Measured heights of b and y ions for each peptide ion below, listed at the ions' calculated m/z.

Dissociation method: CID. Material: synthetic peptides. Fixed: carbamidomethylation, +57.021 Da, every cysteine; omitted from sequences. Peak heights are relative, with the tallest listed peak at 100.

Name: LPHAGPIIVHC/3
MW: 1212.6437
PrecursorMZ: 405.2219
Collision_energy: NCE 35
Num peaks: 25
179.048 7 y1
208.092 3 y3++
211.144 2 b2
238.634 3 b5++
264.634 25 y4++
287.161 10 b6++
316.107 13 y2
321.176 3 y5++
343.703 40 b7++
348.203 5 b3
369.702 17 y6++
398.213 2 y7++
415.176 48 y3
419.240 2 b4
449.779 3 b9++
476.262 9 b5
502.261 7 y9++
518.309 8 b10++
528.260 100 y4
550.787 50 y10++
573.314 27 b6
641.344 10 y5
686.398 38 b7
738.397 1 y6
799.482 2 b8

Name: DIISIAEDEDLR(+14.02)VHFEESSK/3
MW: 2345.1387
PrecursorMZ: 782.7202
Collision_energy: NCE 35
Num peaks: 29
229.118 3 b2
321.177 1 y3
342.202 4 b3
429.234 4 b4
542.318 1 b5
566.791 2 y9++
579.262 2 y5
613.356 3 b6
623.333 3 y10++
680.846 1 y11++
692.851 3 b12++
726.330 4 y6
742.398 2 b7
745.368 14 y12++
802.881 9 y13++
857.425 2 b8
863.389 2 y7
867.402 26 y14++
884.449 3 b15++
902.921 94 y15++
948.971 1 b16++
959.463 28 y16++
962.458 2 y8
986.468 2 b9
1002.979 100 y17++
1013.492 4 b17++
1057.008 3 b18++
1059.521 51 y18++
1245.659 1 y10

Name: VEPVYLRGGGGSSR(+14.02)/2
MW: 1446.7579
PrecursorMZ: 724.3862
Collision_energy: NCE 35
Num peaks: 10
512.270 1 y10++
534.263 2 y6
586.807 1 b12++
588.303 1 b5
591.284 13 y7
610.331 100 y12++
674.852 2 y13++
701.387 4 b6
857.488 5 b7
1259.638 3 b13

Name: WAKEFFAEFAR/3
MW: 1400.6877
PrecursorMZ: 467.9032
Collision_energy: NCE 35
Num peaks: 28
175.119 12 y1
197.116 4 y3++
246.156 16 y2
258.124 5 b2
261.637 6 y4++
297.156 35 y5++
331.668 3 b5++
370.690 24 y6++
386.219 5 b3
393.224 79 y3
405.203 31 b6++
440.721 40 b7++
444.224 11 y7++
505.243 35 b8++
508.745 4 y8++
515.261 3 b4
522.267 97 y4
572.793 22 y9++
578.777 8 b9++
593.304 82 y5
608.311 100 y10++
614.295 3 b10++
662.330 12 b5
740.373 4 y6
809.398 17 b6
880.435 8 b7
1009.478 2 b8
1016.484 1 y8

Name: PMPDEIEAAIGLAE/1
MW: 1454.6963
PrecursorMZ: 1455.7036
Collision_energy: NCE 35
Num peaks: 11
570.223 7 b5
683.307 13 b6
773.404 2 y8
812.349 21 b7
883.387 28 b8
954.424 77 b9
1067.508 97 b10
1124.529 60 b11
1227.610 17 y12
1237.613 100 b12
1308.650 93 b13

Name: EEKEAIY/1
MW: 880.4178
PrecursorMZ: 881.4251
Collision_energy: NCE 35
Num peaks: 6
387.187 5 b3
516.230 15 b4
587.267 19 b5
623.340 16 y5
700.351 100 b6
752.383 5 y6

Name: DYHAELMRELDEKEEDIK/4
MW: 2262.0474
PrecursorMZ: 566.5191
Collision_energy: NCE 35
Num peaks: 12
260.197 18 y2
416.156 2 b3
445.727 19 y7++
549.947 2 y13+++
616.236 3 b5
616.640 3 y15+++
629.798 7 b10++
633.309 3 y5
668.627 100 b16+++
687.311 39 b11++
706.321 1 b17+++
751.833 2 b12++

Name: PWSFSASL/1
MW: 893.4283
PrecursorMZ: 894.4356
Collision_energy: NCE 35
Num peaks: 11
284.139 50 b2
290.171 3 y3
371.171 38 b3
377.203 7 y4
518.240 41 b4
524.271 28 y5
605.272 41 b5
611.304 34 y6
676.309 100 b6
763.341 93 b7
797.383 10 y7

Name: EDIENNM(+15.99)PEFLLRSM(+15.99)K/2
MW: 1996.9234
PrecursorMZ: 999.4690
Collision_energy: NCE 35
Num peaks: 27
381.180 5 y3
487.203 3 b4
537.281 10 y4
568.810 5 y9++
650.365 8 y5
699.349 10 y11++
715.289 5 b6
756.371 28 y12++
763.449 10 y6
809.383 5 b13++
820.892 5 y13++
852.898 5 b14++
862.325 10 b7
877.434 100 y14++
910.518 21 y7
926.416 62 b15++
934.948 23 y15++
959.378 18 b8
1088.420 3 b9
1136.613 49 y9
1235.489 3 b10
1283.649 10 y10
1348.573 5 b11
1397.692 8 y11
1461.657 5 b12
1511.734 3 y12
1617.758 8 b13

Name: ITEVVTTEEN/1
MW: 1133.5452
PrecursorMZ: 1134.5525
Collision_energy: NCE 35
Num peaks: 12
443.250 12 b4
492.194 6 y4
542.318 11 b5
593.241 32 y5
643.366 14 b6
692.310 25 y6
744.414 16 b7
791.378 5 y7
873.456 72 b8
920.421 10 y8
1002.499 100 b9
1021.468 2 y9

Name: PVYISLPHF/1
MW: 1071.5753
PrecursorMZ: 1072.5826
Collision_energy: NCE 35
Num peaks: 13
303.145 3 y2
360.192 20 b3
400.198 100 y3
473.276 16 b4
513.282 11 y4
560.308 24 b5
600.314 35 y5
673.392 44 b6
713.398 13 y6
770.445 11 b7
876.461 40 y7
907.504 80 b8
975.530 4 y8

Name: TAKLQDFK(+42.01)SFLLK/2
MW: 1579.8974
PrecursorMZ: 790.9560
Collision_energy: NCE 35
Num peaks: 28
260.197 4 y2
301.187 6 b3
373.281 7 y3
414.271 24 b4
487.769 1 b8++
520.349 8 y4
531.285 1 b9++
542.330 14 b5
604.819 3 b10++
607.381 23 y5
640.866 4 y10++
657.357 36 b6
661.361 5 b11++
704.914 100 y11++
717.903 6 b12++
740.432 9 y12++
777.487 17 y6
804.425 5 b7
924.555 56 y7
974.531 16 b8
1039.582 57 y8
1061.563 5 b9
1167.641 71 y9
1208.631 7 b10
1280.725 64 y10
1321.715 12 b11
1408.820 2 y11
1434.799 15 b12

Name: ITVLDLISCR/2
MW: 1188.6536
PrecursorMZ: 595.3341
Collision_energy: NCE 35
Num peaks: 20
175.119 1 y1
215.139 8 b2
314.207 10 b3
335.150 22 y2
382.192 1 y6++
422.182 100 y3
427.292 13 b4
488.268 17 y8++
535.266 53 y4
538.792 2 y9++
542.318 17 b5
648.350 28 y5
655.403 28 b6
763.377 73 y6
768.487 35 b7
855.519 7 b8
876.461 47 y7
975.529 45 y8
1015.549 2 b9
1076.577 5 y9